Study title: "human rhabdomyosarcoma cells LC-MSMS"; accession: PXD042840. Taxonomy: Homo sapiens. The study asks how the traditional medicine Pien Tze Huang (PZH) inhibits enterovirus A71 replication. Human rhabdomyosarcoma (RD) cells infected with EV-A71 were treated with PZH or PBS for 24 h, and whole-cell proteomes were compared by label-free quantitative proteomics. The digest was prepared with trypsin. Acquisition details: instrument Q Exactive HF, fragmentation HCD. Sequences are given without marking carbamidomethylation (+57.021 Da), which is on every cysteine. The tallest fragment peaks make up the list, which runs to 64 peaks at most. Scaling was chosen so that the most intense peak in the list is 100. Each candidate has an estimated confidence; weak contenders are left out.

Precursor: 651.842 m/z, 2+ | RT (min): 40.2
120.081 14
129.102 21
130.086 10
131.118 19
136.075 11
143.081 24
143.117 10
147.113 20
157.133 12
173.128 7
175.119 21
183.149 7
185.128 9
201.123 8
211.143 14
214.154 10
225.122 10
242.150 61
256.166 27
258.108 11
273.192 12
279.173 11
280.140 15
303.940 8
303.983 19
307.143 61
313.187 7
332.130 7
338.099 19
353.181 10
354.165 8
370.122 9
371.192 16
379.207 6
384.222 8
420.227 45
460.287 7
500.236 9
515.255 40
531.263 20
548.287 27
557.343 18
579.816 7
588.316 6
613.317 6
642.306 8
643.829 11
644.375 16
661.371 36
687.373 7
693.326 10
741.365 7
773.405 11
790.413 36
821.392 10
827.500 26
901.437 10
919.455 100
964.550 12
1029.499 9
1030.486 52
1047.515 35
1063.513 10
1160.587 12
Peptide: AALQEELQLCK
Certainty: 99%
Modifications: only the fixed ones | Calculated mass: 1301.6649 Da | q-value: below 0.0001 | Protein: Fatty acid synthase (FASN, P49327) | Measured neutral mass: 1301.669 Da | Stretches of unproven order: none
Labelled peaks:
120.081 14 ?
129.102 21 y1-H2O
130.086 10 y1-NH3
131.118 19 ?
136.075 11 ?
143.081 24 b2
143.117 10 ?
147.113 20 y1
157.133 12 int. AL-CO
173.128 7 ?
175.119 21 ?
183.149 7 ?
185.128 9 int. AL
201.123 8 ?
211.143 14 ?
214.154 10 int. LQ-CO
225.122 10 ?
242.150 61 int. LQ
256.166 27 b3
258.108 11 int. QE
273.192 12 ?
279.173 11 ?
280.140 15 ?
303.940 8 ?
303.983 19 ?
307.143 61 y2
313.187 7 int. ALQ
332.130 7 ?
338.099 19 ?
353.181 10 int. LQE-H2O
354.165 8 ?
370.122 9 ?
371.192 16 int. LQE
379.207 6 ?
384.222 8 b4
420.227 45 y3
460.287 7 ?
500.236 9 int. LQEE
515.255 40 y8-H2O++
531.263 20 y4-NH3
548.287 27 y4
557.343 18 ?
579.816 7 ?
588.316 6 ?
613.317 6 ?
642.306 8 b6
643.829 11 ?
644.375 16 ?
661.371 36 y5
687.373 7 ?
693.326 10 ?
741.365 7 ?
773.405 11 ?
790.413 36 y6
821.392 10 ?
827.500 26 ?
901.437 10 y7-H2O
919.455 100 y7
964.550 12 ?
1029.499 9 y8-H2O
1030.486 52 y8-NH3
1047.515 35 y8
1063.513 10 ?
1160.587 12 ?